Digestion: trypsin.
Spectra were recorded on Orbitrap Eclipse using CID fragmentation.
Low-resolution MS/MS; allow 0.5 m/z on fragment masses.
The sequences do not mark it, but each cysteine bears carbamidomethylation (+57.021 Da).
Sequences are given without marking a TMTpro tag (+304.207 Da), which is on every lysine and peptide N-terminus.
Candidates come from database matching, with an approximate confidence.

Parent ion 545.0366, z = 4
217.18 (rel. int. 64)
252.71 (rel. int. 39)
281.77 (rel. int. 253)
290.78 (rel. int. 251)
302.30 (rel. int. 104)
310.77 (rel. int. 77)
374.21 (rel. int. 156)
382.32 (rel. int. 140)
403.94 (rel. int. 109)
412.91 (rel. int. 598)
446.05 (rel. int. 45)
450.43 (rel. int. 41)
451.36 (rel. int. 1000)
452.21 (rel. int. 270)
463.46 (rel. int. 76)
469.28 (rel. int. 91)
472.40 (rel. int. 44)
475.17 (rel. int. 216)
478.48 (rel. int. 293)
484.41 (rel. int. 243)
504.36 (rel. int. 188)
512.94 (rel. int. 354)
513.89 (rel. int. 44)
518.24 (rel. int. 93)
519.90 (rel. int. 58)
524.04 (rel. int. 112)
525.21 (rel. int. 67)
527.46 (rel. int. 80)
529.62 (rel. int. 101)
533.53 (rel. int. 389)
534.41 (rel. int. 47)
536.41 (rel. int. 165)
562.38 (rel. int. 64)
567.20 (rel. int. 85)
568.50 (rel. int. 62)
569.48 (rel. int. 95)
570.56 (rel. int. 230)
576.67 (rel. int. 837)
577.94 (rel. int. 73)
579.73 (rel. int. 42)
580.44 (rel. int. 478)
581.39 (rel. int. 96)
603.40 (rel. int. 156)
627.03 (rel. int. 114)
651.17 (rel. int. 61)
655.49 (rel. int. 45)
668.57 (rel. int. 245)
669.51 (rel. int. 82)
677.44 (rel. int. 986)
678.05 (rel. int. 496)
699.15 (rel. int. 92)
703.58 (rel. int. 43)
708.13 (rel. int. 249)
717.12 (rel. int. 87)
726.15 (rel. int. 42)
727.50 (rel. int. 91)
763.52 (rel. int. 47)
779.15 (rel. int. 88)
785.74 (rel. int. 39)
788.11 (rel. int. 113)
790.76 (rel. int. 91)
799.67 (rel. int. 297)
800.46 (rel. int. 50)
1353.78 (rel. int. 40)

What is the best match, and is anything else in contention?
AQVCNM[Oxidation]LDTPFEK (99%)

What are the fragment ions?
451.36 is y(1), 580.44 is y(2), 290.78 is y(2)^2, 727.50 is y(3), 412.91 is y(4)^2, 463.46 is y(5)^2, 651.17 is y(8)^2, 708.13 is y(9)^2, 788.11 is y(10)^2, 504.36 is b(2), 603.40 is b(3), 302.30 is b(3)^2, 763.52 is b(4), 382.32 is b(4)^2, 512.94 is b(6)^2, 569.48 is b(7)^2, 627.03 is b(8)^2, 1353.78 is b(9), 677.44 is b(9)^2, 726.15 is b(10)^2, 799.67 is b(11)^2, 562.38 is y(2)-18, 568.50 is y(7)-18^2, 779.15 is y(10)-18^2, 668.57 is b(9)-18^2, 717.12 is b(10)-18^2, 452.21 is y(1)+i, 581.39 is y(2)+i

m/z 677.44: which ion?
Identity of m/z 677.44: b(9)^2 - the first 9 residues (AQVCNMLDT), charge 2+.

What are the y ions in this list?
y1, y2, y3, y4, y5, y8, y9 and y10.

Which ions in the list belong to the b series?
b2, b3, b4, b6, b7, b8, b9, b10 and b11.